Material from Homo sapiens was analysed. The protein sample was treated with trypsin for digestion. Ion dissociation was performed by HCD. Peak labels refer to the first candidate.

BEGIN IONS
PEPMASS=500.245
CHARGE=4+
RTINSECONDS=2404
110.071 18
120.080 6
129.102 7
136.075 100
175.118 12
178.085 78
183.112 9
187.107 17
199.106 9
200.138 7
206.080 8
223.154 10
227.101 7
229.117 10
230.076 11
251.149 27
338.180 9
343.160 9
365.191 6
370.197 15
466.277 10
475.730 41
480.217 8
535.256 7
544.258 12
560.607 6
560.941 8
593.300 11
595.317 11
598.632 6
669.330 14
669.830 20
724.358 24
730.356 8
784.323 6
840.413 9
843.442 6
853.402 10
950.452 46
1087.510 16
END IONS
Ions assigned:
Imm-H	110.071
Imm-Y	136.075
y1	175.118
a1	178.085
internal PE-28	199.106
b1	206.080
internal IH-28	223.154
internal PE	227.101
internal LD	229.117
internal DN	230.076
internal IH	251.149
y2	338.180
internal LDN	343.160
internal NIH	365.191
y3	466.277
y7^2+	475.730
internal DNIH	480.217
y8-18^2+	535.256
y8^2+	544.258
y13^3+	560.607
y13^3+ 13C	560.941
y4	595.317
y10^2+	669.330
y10^2+ 13C	669.830
y5	724.358
y13^2+	840.413
y6	853.402
y7	950.452
y8	1087.510
Rank 1: [Acetyl]-YLDNIHLHPEEEKYR (very strong)
Mods: acetylation on the N-terminus | Calculated mass: 1996.9643 Da | Protein: UBX domain-containing protein 6 (UBXN6, Q9BZV1) | Residues: 181-195 | Observed mass: 1996.951 Da | Order not shown by the fragments: D3-I5, H6-L7